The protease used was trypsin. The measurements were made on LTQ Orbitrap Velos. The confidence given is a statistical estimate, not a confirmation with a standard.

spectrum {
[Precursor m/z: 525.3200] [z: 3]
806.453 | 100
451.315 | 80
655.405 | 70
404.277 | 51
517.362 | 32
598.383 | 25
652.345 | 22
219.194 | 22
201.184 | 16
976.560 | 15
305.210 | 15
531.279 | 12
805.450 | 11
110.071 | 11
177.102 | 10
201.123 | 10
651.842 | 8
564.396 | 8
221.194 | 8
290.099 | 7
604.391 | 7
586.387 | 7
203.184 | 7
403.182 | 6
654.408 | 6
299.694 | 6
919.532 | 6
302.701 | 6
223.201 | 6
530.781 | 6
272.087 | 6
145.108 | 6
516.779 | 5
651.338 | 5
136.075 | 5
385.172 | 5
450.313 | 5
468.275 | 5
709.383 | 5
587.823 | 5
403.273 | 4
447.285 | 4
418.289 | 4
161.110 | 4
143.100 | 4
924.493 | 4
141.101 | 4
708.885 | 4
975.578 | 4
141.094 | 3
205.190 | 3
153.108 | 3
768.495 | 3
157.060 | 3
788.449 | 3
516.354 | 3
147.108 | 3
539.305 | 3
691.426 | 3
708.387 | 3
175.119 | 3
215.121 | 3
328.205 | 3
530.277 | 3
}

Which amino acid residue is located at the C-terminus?
Lysine (K)

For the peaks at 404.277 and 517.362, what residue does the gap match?
Here the gap is 113.085, a match for leucine or isoleucine (L/I) with its residue mass of 113.084.

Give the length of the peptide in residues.
A total of 9 residues.

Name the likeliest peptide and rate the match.
1. (itraq8)-VLSSDIGFK(itraq8) (99%)

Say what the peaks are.
806.453 -> b5 | 451.315 -> y1 | 655.405 -> y3 | 404.277 -> b1 | 517.362 -> b2 | 598.383 -> y2 | 976.560 -> b7 | 305.210 -> cleaved tag | 201.123 -> internal-LS | 290.099 -> internal-SSD | 604.391 -> b3 | 586.387 -> b3-H2O | 403.182 -> internal-LSSD | 299.694 -> y2^2 | 919.532 -> b6 | 272.087 -> internal-SSD-H2O | 768.495 -> y4 | 788.449 -> b5-H2O | 691.426 -> b4 | 328.205 -> y3^2

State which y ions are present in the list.
y1, y2, y3 and y4.

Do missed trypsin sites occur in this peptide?
Missed cleavages: none.

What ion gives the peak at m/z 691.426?
m/z 691.426, ion b4, the first 4 residues (VLSS), charge 1+.

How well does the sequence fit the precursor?
The calculated m/z equals 525.3185; accordingly, the error equals +2.9 ppm.